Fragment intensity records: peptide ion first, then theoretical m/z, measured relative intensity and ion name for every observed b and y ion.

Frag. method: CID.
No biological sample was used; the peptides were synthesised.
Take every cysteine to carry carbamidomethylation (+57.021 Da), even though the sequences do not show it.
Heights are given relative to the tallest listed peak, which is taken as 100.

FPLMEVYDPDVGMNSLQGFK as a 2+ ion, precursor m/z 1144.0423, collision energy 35
351.203[1.0] <y3>,479.261[1.0] <y4>,489.253[2.0] <b4>,592.345[1.0] <y5>,618.296[5.0] <b5>,679.377[2.0] <y6>,717.364[13.0] <b6>,793.420[3.0] <y7>,880.427[10.0] <b7>,924.461[2.0] <y8>
981.482[21.0] <y9>,995.454[63.0] <b8>,1070.508[1.0] <y19++>,1080.551[15.0] <y10>,1195.578[3.0] <y11>,1207.534[8.0] <b10>,1292.630[100.0] <y12>,1306.602[10.0] <b11>,1363.624[1.0] <b12>,1407.657[28.0] <y13>
1494.664[2.0] <b13>,1570.721[31.0] <y14>,1608.707[2.0] <b14>,1669.789[10.0] <y15>,1695.739[1.0] <b15>,1798.832[6.0] <y16>,1808.823[2.0] <b16>,1929.872[2.0] <y17>,1936.882[2.0] <b17>

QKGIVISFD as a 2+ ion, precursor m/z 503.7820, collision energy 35
281.113[48.6] <y2>,320.213[8.6] <b6++>,368.145[97.1] <y3>,427.266[28.6] <b4>,437.263[68.6] <b8++>,439.753[2.9] <y8++>,481.229[100.0] <y4>,526.335[31.4] <b5>,580.298[48.6] <y5>,639.419[77.1] <b6>
693.382[2.9] <y6>,726.451[54.3] <b7>,750.403[11.4] <y7>,873.519[5.7] <b8>

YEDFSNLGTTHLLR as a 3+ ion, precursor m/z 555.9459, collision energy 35
288.203[1.0] <y2>,293.113[22.0] <b2>,370.724[1.0] <y6++>,399.235[4.0] <y7++>,408.140[8.0] <b3>,455.777[2.0] <y8++>,512.799[4.0] <y9++>,538.346[8.0] <y4>,629.849[16.0] <y11++>,639.394[2.0] <y5>
687.362[100.0] <y12++>,689.817[2.0] <b12++>,740.441[4.0] <y6>,751.884[16.0] <y13++>,797.463[7.0] <y7>,910.547[2.0] <y8>

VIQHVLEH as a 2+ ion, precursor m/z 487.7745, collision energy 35
156.077[50.0] <y1>,213.160[20.0] <b2>,249.140[10.0] <y4++>,285.119[7.0] <y2>,317.669[4.0] <y5++>,341.218[14.0] <b3>,381.698[33.0] <y6++>,398.203[25.0] <y3>,410.240[3.0] <b7++>,438.240[37.0] <y7++>
478.277[100.0] <b4>,497.272[16.0] <y4>,577.346[21.0] <b5>,634.331[59.0] <y5>,690.430[13.0] <b6>,762.389[43.0] <y6>,819.472[49.0] <b7>,875.473[2.0] <y7>

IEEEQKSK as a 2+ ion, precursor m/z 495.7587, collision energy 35
147.113[4.1] <y1>,234.145[9.6] <y2>,243.134[42.5] <b2>,310.174[1.4] <y5++>,362.240[6.8] <y3>,372.177[9.6] <b3>,374.695[17.8] <y6++>,379.190[1.4] <b6++>,422.706[5.5] <b7++>,439.217[43.8] <y7++>
490.298[2.7] <y4>,501.219[2.7] <b4>,619.341[24.7] <y5>,629.278[6.8] <b5>,748.384[100.0] <y6>,757.373[5.5] <b6>,844.405[11.0] <b7>,877.426[16.4] <y7>

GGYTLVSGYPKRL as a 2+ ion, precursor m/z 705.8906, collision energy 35
278.114[2.0] <b3>,288.203[4.0] <y2>,367.221[1.0] <y6++>,379.161[6.0] <b4>,410.737[3.0] <y7++>,416.298[2.0] <y3>,460.272[7.0] <y8++>,492.245[10.0] <b5>,513.351[54.0] <y4>,516.814[11.0] <y9++>
562.293[3.0] <b11++>,567.338[19.0] <y10++>,591.314[14.0] <b6>,640.343[36.0] <b12++>,648.869[42.0] <y11++>,676.414[17.0] <y5>,677.380[22.0] <y12++>,678.346[15.0] <b7>,733.436[42.0] <y6>,735.367[2.0] <b8>
820.468[100.0] <y7>,898.430[7.0] <b9>,919.536[55.0] <y8>,1032.620[10.0] <y9>,1123.578[1.0] <b11>,1133.668[4.0] <y10>